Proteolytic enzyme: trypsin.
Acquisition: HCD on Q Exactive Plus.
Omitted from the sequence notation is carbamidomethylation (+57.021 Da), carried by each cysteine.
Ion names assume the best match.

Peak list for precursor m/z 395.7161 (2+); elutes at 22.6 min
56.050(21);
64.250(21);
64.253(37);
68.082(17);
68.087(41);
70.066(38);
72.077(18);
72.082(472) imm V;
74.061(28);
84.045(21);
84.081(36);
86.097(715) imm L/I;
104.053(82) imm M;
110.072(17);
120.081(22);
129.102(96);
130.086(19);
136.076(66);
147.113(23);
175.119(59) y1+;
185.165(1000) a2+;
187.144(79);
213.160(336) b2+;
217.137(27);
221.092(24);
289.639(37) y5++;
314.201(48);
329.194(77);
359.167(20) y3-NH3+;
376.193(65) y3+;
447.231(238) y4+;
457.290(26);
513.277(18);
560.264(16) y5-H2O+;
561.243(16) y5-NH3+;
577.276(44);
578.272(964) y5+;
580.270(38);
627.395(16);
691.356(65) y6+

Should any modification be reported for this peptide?
No modification to report.

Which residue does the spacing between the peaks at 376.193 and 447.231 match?
Observed difference: 71.038. Matching residue: alanine (A). Residue mass: 71.037.

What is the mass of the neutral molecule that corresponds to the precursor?
789.418 Da, obtained as 2 × (m/z − 1.00728).

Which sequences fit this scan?
VIMASNR - 98%

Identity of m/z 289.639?
m/z 289.639 corresponds to y5++, i.e. the last 5 residues (MASNR), charge 2+.